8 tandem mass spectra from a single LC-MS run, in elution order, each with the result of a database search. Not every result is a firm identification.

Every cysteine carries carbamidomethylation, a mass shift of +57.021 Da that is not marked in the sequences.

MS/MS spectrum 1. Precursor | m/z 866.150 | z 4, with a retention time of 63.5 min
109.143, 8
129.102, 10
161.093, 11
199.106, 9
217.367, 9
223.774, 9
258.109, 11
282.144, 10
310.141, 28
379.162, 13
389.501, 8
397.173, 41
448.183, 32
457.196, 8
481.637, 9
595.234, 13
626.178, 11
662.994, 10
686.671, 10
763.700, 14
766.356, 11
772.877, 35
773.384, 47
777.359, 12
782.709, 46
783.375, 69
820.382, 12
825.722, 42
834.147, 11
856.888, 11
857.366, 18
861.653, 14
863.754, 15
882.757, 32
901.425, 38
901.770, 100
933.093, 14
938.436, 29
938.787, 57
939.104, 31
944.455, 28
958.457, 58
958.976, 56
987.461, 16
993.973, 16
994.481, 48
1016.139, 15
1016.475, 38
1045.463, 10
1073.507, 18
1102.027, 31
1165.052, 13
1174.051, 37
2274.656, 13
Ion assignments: 129.10: y1-H2O; 199.11: a2; 258.11: int. EQ; 310.14: b3-H2O; 397.17: b4-H2O; 773.38: y13 2+; 861.65: precursor-H2O 4+; 863.75: y25 3+; 882.76: y26 3+; 901.43: y7-H2O; 901.77: y27 3+; 944.46: y28 3+; 958.98: y17 2+; 987.46: y29 3+; 994.48: y18 2+; 1016.48: y30 3+; 1045.46: y31 3+; 1073.51: y20 2+; 1102.03: y21 2+; 1165.05: y23-H2O 2+; 1174.05: y23 2+
Potential peptides:
  EPTSSEQGGLEGSGSAAGEGKPALSEEERQ[+0.9840]EQTK, probability 50%
  EPTSSEQGGLEGSGSAAGEGKPALSEEERQEQ[+0.9840]TK, probability 40%
These differ only in where the modification sits.

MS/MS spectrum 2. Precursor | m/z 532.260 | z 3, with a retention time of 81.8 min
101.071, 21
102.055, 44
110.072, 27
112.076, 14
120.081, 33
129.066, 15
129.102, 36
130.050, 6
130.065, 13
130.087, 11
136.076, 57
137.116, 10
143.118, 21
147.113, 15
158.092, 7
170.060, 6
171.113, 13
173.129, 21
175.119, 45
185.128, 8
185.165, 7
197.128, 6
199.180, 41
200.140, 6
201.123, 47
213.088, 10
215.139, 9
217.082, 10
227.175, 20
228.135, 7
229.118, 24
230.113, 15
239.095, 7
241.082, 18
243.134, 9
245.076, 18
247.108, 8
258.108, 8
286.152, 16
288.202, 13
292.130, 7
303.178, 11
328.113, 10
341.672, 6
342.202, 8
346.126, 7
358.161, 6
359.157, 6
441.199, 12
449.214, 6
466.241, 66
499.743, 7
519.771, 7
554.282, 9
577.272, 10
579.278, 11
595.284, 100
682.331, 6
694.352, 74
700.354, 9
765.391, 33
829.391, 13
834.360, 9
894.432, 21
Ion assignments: 101.07: Imm-Q; 102.06: Imm-E; 136.08: Imm-Y; 143.12: int. AV-CO; 158.09: y1-NH3; 171.11: int. AV; 175.12: y1; 199.18: a2; 201.12: int. LD-CO; 217.08: int. DE-CO; 227.18: b2; 229.12: int. LD; 230.11: int. TQ; 245.08: int. DE; 258.11: int. QE; 286.15: y2-NH3; 292.13: int. YQ; 303.18: y2; 328.11: int. DET-H2O; 342.20: b3; 346.13: int. DET; 358.16: int. LDE; 359.16: int. ETQ; 449.21: y3-NH3; 466.24: y3; 554.28: b5-H2O; 577.27: y4-H2O; 595.28: y4; 694.35: y5; 700.35: b6; 765.39: y6; 829.39: b7; 894.43: y7
Potential peptides:
  ILDETQEAVEYQR selected as M+1, probability 85%
Calculated monoisotopic mass: 1592.7682 Da
Bond coverage: 9 of 12
Residues whose order the peaks leave open: E4-Q6

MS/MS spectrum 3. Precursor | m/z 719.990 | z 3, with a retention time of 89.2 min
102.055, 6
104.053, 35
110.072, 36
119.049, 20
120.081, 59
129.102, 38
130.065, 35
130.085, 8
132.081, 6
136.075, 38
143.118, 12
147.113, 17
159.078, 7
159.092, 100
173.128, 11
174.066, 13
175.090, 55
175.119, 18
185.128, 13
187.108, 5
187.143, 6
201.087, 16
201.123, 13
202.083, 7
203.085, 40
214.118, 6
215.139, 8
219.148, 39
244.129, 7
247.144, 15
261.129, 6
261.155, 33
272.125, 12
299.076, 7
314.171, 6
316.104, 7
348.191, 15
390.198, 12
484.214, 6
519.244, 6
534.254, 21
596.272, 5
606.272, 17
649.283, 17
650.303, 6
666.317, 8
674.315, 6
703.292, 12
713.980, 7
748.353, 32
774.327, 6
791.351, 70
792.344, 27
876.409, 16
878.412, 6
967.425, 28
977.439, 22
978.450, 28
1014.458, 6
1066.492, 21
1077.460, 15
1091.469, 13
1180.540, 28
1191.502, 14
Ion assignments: 102.06: Imm-E; 104.05: Imm-M; 110.07: Imm-H; 129.10: y1-H2O; 130.09: y1-NH3; 147.11: y1; 159.09: Imm-W; 175.09: a2; 185.13: int. AL; 201.09: int. AE; 202.08: int. NS; 203.09: b2; 214.12: int. VN; 244.13: y2-NH3; 261.16: y2; 272.13: int. AEA; 314.17: int. EAL; 390.20: y3; 484.21: b10 2+; 519.24: y4; 606.27: y5; 703.29: y6-NH3; 713.98: precursor-NH3 3+; 774.33: y7-NH3; 791.35: y7; 967.43: b10; 977.44: y8; 978.45: y8 isotope; 1066.49: b11; 1091.47: y9; 1180.54: b12
Potential peptides:
  MAEALAHGADVNWANSEENK selected as M+1, probability 85%
Calculated monoisotopic mass: 2155.9593 Da
Bond coverage: 10 of 19
Residues whose order the peaks leave open: M1-A2, E3-D10, A14-N15

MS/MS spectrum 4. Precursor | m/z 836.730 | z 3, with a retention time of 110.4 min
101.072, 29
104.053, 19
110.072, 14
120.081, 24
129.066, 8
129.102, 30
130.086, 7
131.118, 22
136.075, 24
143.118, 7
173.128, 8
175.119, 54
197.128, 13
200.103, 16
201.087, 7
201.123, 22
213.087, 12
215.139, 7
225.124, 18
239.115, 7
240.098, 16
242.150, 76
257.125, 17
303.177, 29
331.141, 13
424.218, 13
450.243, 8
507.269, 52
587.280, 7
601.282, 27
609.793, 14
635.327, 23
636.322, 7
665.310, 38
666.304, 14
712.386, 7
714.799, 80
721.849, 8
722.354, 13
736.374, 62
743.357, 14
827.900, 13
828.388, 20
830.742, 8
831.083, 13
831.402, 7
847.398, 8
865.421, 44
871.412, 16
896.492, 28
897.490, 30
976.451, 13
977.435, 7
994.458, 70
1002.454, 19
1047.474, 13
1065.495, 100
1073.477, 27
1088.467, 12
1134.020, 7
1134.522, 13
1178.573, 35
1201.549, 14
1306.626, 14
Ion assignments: 101.07: Imm-Q; 104.05: Imm-M; 120.08: Imm-F; 175.12: y1; 200.10: int. AQ; 201.09: int. AE; 225.12: b2-NH3; 242.15: b2; 257.13: int. QQ; 303.18: y2; 331.14: int. QMA; 450.24: y3; 507.27: y4; 601.28: b10 2+; 635.33: y5; 665.31: b11 2+; 721.85: b12 2+; 722.35: b12 2+ isotope; 736.37: y6; 743.36: b6; 847.40: y7-H2O; 865.42: y7; 871.41: b7; 976.45: y8-H2O; 977.44: y8-NH3; 994.46: y8; 1002.45: b8; 1047.47: y9-H2O; 1065.50: y9; 1073.48: b9; 1178.57: y10; 1201.55: b10; 1306.63: y11
Potential peptides:
  LQEDKEQMAQQLAEETQGFQR selected as M+1, probability 90%
Calculated monoisotopic mass: 2506.1758 Da
Bond coverage: 16 of 20
Residues whose order the peaks leave open: L1-Q2, E3-E6

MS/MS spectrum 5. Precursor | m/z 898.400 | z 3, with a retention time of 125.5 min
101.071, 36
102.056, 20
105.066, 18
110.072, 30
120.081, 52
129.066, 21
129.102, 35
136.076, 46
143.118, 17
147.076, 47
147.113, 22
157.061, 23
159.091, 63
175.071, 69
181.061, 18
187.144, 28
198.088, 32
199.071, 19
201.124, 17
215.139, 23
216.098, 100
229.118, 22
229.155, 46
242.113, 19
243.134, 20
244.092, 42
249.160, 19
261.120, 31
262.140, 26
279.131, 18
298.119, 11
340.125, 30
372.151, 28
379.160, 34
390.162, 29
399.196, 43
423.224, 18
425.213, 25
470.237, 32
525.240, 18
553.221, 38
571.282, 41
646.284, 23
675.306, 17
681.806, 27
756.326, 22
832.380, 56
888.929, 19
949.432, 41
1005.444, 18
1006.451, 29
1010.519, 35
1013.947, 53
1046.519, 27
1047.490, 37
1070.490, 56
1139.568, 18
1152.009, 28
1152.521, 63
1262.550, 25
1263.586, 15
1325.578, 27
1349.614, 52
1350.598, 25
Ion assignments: 101.07: Imm-Q; 102.06: Imm-E; 110.07: Imm-H; 120.08: Imm-F; 129.10: y1-H2O; 136.08: Imm-Y; 147.08: a2; 147.11: y1; 157.06: b2-H2O; 159.09: Imm-W; 175.07: b2; 198.09: int. SQ-H2O; 215.14: int. IE-CO; 216.10: int. SQ; 243.13: int. IE; 244.09: b3-H2O; 262.14: y2; 372.15: b4-H2O; 379.16: int. SQY; 390.16: b4; 399.20: y3; 470.24: y4; 553.22: b5; 571.28: y5; 675.31: y12 2+; 832.38: y7; 949.43: y16 2+; 1005.44: y17-NH3 2+; 1013.95: y17 2+; 1047.49: y9; 1070.49: y18 2+; 1152.01: y19 2+; 1325.58: b11-H2O; 1349.61: y12
Potential peptides:
  SSSQYIESFWQSSQSQNFTAHDK selected as M+1, probability 90%
Calculated monoisotopic mass: 2691.1837 Da
Bond coverage: 13 of 22
Residues whose order the peaks leave open: S3-Q4, S8-Q11, S12-Q14, S15-Q16, N17-F18

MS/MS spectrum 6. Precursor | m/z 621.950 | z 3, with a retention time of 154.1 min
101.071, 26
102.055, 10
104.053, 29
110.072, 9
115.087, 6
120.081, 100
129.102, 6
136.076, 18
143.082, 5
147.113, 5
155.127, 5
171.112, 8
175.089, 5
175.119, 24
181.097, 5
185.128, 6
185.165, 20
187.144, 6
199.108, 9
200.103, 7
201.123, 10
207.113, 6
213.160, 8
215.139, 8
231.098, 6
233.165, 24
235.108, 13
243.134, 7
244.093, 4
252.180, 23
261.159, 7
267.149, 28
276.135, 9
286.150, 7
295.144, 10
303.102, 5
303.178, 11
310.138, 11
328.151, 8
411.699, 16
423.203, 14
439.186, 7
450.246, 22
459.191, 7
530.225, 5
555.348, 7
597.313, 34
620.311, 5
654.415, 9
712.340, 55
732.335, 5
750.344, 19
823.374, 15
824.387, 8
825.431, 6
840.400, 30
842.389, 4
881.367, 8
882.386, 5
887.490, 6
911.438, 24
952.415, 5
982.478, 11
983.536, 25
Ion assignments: 101.07: Imm-Q; 102.06: Imm-E; 104.05: Imm-M; 115.09: int. AA-CO; 120.08: Imm-F; 143.08: int. AA; 171.11: int. PT-CO; 175.12: y1; 181.10: int. PT-H2O; 199.11: int. PT; 200.10: int. AQ; 231.10: int. TE; 244.09: int. QD; 267.15: a2; 276.14: int. FQ; 286.15: y2-NH3; 295.14: b2; 303.18: y2; 310.14: int. PTE-H2O; 328.15: int. PTE; 411.70: y6-H2O 2+; 423.20: b3; 450.25: y3; 459.19: int. PTEM; 530.23: int. PTEMA; 597.31: y4; 712.34: y5; 732.34: b6-H2O; 750.34: b6; 823.37: y6-NH3; 840.40: y6; 911.44: y7; 952.42: b8; 982.48: y8
Potential peptides:
  FFQPTEMAAQDFFQR selected as M+1, probability 90%
Calculated monoisotopic mass: 1861.8458 Da
Bond coverage: 11 of 14
Residues whose order the peaks leave open: P4-E6

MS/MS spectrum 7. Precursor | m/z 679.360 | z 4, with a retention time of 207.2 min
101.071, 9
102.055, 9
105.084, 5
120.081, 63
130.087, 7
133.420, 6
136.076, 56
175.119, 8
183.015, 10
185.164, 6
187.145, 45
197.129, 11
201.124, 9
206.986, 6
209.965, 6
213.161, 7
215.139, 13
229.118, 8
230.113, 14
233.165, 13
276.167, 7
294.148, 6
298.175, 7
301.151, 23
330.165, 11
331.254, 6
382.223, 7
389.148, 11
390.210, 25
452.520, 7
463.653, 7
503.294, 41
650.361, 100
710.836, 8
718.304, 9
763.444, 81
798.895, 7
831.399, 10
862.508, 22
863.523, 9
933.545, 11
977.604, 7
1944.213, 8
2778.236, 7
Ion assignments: 101.07: Imm-Q; 102.06: Imm-E; 120.08: Imm-F; 136.08: Imm-Y; 175.12: y1; 185.16: int. VI-CO; 187.15: int. TL-CO; 197.13: int. TL-H2O; 201.12: a2; 213.16: int. VI; 215.14: int. TL; 229.12: b2; 230.11: int. TQ; 276.17: y2; 301.15: int. TQA; 330.17: b3; 382.22: y6 2+; 389.15: int. LCD; 390.21: y3; 503.29: y4; 650.36: y5; 718.30: b6; 763.44: y6; 831.40: b7; 862.51: y7; 933.55: y8
Potential peptides:
  LDTLCDLYETLTITQAVIFINTR selected as M+1, probability 90%
Calculated monoisotopic mass: 2712.4044 Da
Bond coverage: 12 of 22
Residues whose order the peaks leave open: L1-D2, L4-D6, Y8-Q15

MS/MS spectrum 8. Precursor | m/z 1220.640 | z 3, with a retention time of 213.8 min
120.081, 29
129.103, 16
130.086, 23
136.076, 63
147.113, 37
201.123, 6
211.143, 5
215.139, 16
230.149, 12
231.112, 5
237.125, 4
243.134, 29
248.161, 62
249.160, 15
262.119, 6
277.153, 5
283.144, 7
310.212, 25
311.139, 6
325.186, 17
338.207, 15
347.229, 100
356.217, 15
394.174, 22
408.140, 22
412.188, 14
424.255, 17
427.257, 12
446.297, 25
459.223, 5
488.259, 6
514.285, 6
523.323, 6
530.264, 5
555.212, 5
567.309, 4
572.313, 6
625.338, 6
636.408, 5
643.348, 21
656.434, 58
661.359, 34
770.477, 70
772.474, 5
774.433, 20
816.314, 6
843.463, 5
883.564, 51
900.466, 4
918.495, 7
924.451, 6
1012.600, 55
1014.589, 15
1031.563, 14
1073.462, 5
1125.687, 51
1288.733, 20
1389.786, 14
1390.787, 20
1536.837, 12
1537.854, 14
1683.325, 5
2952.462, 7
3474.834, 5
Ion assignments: 120.08: Imm-F; 129.10: y1-H2O; 130.09: y1-NH3; 136.08: Imm-Y; 147.11: y1; 201.12: int. IS; 211.14: int. PL; 215.14: a2; 230.15: y2-H2O; 243.13: b2; 248.16: y2; 249.16: int. LY-CO; 262.12: int. FN; 277.15: int. LY; 283.14: int. FY-CO; 310.21: int. PLV; 311.14: int. FY; 325.19: int. INP; 338.21: b3-H2O; 347.23: y3; 356.22: b3; 394.17: int. YFT-H2O; 408.14: int. YED; 412.19: int. YFT; 424.26: int. NPLV; 427.26: b4; 446.30: y4; 514.29: b5; 555.21: int. FYED; 643.35: b6-H2O; 656.43: y6; 661.36: b6; 770.48: y7; 774.43: b7; 843.46: b8-H2O; 883.56: y8; 900.47: b9-H2O; 918.50: b9; 1012.60: y9; 1031.56: b10; 1125.69: y10; 1288.73: y11; 1389.79: y12; 1390.79: y12 isotope; 1536.84: y13
Potential peptides:
  EILASFISGLFNFYEDLYFTYLEINPLVVTK selected as M+1, probability 85%
Calculated monoisotopic mass: 3657.8898 Da
Bond coverage: 20 of 30
Residues whose order the peaks leave open: E1-I2, S8-G9, F11-Y18, P26-L27

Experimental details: This one is from Homo sapiens. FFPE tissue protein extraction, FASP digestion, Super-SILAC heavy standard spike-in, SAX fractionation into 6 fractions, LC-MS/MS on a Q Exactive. Sample conditions: material: prostate tissue, FFPE radical prostatectomy; method: Super-SILAC spike-in standard, Q Exactive; extract: whole cell protein extract, FASP digest, SAX fractionation. The proteins underwent trypsin digestion. Fragmentation | HCD.